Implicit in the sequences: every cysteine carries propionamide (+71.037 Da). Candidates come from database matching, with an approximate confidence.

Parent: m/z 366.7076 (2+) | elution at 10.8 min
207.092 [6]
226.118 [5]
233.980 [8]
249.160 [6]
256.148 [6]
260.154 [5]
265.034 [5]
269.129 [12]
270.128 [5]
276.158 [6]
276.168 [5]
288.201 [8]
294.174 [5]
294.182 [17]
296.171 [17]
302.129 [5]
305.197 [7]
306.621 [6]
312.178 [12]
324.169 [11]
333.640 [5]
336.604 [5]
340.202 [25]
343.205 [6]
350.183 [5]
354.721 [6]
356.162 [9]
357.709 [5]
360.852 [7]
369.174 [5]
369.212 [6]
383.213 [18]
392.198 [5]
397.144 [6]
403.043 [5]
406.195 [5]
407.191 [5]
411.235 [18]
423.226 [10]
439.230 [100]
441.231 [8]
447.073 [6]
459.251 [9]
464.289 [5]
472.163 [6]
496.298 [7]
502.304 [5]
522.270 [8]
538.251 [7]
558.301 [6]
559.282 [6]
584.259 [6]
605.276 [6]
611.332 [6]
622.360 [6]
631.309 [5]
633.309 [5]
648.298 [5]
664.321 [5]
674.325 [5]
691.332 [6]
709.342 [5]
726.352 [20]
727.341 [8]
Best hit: unknown
Precursor neutral mass: 731.401 Da

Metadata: The biological material was derived from Homo sapiens. Recorded for this sample: material: cerebral cortex; clinical group: chronic traumatic encephalopathy; extract: sarkosyl-insoluble fraction. Cleavage enzyme: trypsin. MS used: timsTOF Pro.